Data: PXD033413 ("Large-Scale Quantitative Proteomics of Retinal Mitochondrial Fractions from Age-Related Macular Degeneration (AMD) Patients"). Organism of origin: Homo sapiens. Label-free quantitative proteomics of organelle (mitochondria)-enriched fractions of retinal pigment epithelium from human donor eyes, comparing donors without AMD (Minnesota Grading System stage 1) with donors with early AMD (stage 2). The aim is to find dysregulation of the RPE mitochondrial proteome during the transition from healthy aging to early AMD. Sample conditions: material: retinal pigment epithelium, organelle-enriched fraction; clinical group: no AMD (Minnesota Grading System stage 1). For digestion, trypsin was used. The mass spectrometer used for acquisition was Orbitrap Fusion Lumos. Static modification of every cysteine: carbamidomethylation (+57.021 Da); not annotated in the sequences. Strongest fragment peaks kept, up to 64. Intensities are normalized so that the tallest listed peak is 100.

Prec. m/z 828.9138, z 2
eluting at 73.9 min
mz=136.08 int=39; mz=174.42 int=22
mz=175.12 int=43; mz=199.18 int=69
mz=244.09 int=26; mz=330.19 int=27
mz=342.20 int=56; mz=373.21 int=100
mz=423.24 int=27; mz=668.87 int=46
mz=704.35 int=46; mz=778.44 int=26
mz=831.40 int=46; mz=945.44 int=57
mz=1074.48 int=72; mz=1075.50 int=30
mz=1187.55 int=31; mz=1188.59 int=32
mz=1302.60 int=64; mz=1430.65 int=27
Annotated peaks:
- y1 +R, 175.12
- y7, 831.40
- y8 +N, 945.44
- y9 +E, 1074.48
- y11 +DL, 1302.60
- y12 +Q, 1430.65
- a2, 199.18
- Imm-Y, 136.08
Hits:
#1 IIQDLENSSTYAFR	confident, 99%
Mods: none
Elemental formula: C73H113N19O25
Calculated monoisotopic mass: 1655.8155 Da
Mass error: -1.5 ppm
Share of listed intensity explained: 47%
Cleavages seen: 6 of 13
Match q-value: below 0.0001
Protein: E3 ubiquitin-protein ligase TRIM36 (TRIM36, Q9NQ86)
Species: Homo sapiens
Precursor neutral mass: 1655.813 Da